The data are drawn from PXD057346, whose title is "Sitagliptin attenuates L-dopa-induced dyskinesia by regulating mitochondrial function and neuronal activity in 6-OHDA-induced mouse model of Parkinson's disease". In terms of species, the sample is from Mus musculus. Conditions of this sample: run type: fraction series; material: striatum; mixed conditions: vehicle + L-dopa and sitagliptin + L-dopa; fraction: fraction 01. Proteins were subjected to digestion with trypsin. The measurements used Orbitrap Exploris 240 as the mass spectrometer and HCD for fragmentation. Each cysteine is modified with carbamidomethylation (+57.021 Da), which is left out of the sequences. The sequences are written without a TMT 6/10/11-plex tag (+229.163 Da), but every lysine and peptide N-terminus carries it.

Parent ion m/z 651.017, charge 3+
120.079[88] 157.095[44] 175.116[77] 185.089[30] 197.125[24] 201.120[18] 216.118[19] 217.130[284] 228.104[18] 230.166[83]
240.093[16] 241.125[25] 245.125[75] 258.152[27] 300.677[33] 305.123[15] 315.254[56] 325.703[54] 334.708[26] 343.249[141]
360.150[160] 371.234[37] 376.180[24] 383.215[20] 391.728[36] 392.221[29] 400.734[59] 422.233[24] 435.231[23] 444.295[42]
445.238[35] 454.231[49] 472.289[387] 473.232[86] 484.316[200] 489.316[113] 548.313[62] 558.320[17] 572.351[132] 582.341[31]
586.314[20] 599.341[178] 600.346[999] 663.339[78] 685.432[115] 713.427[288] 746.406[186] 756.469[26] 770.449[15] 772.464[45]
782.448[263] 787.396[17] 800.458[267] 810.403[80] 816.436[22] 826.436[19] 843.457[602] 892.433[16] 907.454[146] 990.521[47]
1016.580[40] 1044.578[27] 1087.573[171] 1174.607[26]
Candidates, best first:
1) LEQISPFPFDLIM[+15.9949]R: high, 99%
Molecular formula: C88[13C]4H144N19[15N]O24S
Monoisotopic mass: 1950.0488 Da
Matched intensity: 90%
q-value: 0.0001
Protein match: 2-oxoglutarate dehydrogenase-like, mitochondrial (Ogdhl, E9Q7L0)
Protein positions: 935-948
Observed mass: 1950.029 Da
Peak assignments: y1 = 175.116 | y3 = 435.231 | y4 = 548.313 | y5 = 663.339 | y6 = 810.403 | y7 = 907.454 | y7++ = 454.231 | b1 = 343.249 | b2 = 472.289 | b3 = 600.346 | b4 = 713.427 | b5 = 800.458 | b7 = 1044.578 | y2-CH4SO = 258.152 | y2-NH3 = 305.123 | y3-CH4SO = 371.234 | y4-CH4SO = 484.316 | y5-CH4SO = 599.341 | y6-CH4SO = 746.406 | y7-CH4SO = 843.457 | y7-CH4SO++ = 422.233 | y8-CH4SO = 990.521 | y9-CH4SO = 1087.573 | y10-CH4SO = 1174.607 | b5-H2O = 782.448 | a1 = 315.254 | a2 = 444.295 | a3 = 572.351 | a4 = 685.432 | a5 = 772.464 | a7 = 1016.580 | internal SP-CO = 157.095 | internal SP = 185.089 | internal IS = 201.120 | internal PF-CO = 217.130 | internal PF = 245.125 | internal PFD = 360.150 | internal FDL = 376.180 | internal ISPF = 445.238 | internal PFDL = 473.232 | internal PFDLI = 586.314 | imm(F) = 120.079 | whole tag = 230.166